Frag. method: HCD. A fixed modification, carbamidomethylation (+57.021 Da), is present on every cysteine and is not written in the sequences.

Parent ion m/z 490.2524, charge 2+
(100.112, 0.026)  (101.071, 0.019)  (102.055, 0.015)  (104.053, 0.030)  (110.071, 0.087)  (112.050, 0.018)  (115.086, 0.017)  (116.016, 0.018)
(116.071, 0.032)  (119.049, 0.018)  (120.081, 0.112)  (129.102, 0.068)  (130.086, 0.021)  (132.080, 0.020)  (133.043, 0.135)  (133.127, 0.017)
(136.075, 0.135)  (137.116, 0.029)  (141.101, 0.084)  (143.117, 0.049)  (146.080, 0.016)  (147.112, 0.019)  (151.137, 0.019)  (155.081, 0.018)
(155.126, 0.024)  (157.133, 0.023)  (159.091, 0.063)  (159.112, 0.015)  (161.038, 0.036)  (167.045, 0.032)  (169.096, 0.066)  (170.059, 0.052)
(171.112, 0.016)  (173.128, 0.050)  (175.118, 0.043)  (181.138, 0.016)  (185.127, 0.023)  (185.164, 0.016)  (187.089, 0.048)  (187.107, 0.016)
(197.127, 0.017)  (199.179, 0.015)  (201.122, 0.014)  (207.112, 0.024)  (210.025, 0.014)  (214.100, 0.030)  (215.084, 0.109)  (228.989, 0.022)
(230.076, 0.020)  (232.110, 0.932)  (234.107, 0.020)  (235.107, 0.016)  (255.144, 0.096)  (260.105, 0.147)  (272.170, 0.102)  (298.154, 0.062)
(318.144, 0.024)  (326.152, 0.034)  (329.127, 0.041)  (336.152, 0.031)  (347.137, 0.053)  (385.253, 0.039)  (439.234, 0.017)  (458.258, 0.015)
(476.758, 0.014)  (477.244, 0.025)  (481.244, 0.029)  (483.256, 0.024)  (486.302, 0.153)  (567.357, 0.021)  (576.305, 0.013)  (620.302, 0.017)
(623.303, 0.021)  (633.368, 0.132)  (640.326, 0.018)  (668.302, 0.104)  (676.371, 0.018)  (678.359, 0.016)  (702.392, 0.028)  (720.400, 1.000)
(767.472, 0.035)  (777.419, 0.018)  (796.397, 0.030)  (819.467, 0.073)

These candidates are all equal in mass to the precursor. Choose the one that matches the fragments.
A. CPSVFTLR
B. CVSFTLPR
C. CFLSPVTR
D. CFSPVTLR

Option B. How many b and y ions does each candidate match? 2 for A, 9 for B, 2 for C and 2 for D.

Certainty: near certain, 99%
Assigned peaks: {"175.118": "y1", "272.170": "y2", "385.253": "y3", "486.302": "y4", "633.368": "y5", "720.400": "y6", "819.467": "y7", "260.105": "b2", "347.137": "b3", "255.144": "y2-NH3", "702.392": "y6-H2O", "329.127": "b3-H2O", "133.043": "a1", "232.110": "a2", "481.244": "prec-H2O²⁺", "159.112": "int(VS-CO)", "169.096": "int(VS-H2O)", "187.107": "int(VS)", "207.112": "int(SF-CO)", "235.107": "int(SF)", "318.144": "int(SFT-H2O)", "336.152": "int(SFT)", "120.081": "imm(F)"}